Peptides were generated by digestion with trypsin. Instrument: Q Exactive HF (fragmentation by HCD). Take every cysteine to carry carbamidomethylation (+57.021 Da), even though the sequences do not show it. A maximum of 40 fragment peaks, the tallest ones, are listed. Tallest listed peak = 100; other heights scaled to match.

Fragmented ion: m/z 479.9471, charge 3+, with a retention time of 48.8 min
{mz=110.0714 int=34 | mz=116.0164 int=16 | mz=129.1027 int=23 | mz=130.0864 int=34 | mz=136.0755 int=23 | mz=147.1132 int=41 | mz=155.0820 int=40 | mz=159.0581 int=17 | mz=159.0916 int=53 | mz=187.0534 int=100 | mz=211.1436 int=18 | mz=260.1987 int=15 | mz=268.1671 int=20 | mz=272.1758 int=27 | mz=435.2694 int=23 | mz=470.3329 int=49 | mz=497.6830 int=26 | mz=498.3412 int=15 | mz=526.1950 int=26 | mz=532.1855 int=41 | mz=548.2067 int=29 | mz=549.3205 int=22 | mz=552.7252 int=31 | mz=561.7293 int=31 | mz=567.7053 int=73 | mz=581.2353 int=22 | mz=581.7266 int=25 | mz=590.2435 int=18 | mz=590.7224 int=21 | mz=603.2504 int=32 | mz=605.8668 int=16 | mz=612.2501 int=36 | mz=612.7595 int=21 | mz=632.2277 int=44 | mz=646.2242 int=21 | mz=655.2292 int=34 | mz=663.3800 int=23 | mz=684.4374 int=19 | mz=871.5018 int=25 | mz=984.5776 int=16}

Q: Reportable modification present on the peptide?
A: No modifications to list.

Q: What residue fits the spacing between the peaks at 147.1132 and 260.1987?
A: Gap: 113.0855 | Match: leucine or isoleucine (L/I) | Residue mass: 113.0841

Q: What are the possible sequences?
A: PGLWLYTHPLIK
Posterior probability: 99%

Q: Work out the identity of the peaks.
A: [(110.0714, "immonium H"), (129.1027, "y1-H2O"), (130.0864, "y1-NH3"), (136.0755, "immonium Y"), (147.1132, "y1"), (155.0820, "b2"), (159.0916, "immonium W"), (260.1987, "y2"), (268.1671, "b3"), (470.3329, "y4"), (549.3205, "b5-H2O"), (871.5018, "y7"), (984.5776, "y8")]